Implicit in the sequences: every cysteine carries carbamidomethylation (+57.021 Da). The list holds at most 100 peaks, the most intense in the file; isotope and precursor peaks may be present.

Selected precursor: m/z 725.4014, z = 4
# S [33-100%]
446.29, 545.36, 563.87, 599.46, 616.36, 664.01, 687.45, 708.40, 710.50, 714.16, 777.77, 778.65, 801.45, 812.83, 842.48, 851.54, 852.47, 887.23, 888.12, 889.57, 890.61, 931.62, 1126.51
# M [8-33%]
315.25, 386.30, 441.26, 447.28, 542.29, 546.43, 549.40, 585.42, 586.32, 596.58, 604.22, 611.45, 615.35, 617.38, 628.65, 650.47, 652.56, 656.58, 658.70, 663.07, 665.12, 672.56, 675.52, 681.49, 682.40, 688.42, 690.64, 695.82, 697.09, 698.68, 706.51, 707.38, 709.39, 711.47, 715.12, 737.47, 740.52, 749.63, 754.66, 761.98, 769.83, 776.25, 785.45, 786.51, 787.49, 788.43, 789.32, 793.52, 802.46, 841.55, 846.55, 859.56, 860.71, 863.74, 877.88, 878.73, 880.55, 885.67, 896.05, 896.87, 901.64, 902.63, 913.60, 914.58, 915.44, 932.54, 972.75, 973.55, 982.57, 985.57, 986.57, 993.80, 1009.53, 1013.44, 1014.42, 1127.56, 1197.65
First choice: IVDITSVIDGIAFQTNILALNAAVEAAR [very high, 99%]
Formula: C129H216N34O41
Calculated mass: 2897.5862 Da
Mass error: -3.4 ppm
Neutral mass: 2897.576 Da
Order taken from the database: I1-I4, S6-I8, D9-G10, T15-L18, E25-R28
Marked peaks: 441.26 = b4; 446.29 = y4; 447.28 = y4 isotope; 542.29 = b5; 545.36 = y5; 546.43 = y5 isotope; 616.36 = y6; 617.38 = y6 isotope; 687.45 = y7; 714.16 = y14^2+; 777.77 = y15^2+; 801.45 = y8; 802.46 = y8 isotope; 841.55 = b8; 851.54 = y16^2+; 887.23 = y17^2+; 914.58 = y9; 915.44 = y9 isotope; 985.57 = y10; 986.57 = y10 isotope; 1013.44 = b10; 1197.65 = b12

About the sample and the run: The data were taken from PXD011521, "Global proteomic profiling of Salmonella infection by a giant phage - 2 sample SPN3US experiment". Proteins were subjected to digestion with trypsin. Data acquired on LTQ Orbitrap Velos. Fragment m/z values are accurate only to about 0.5.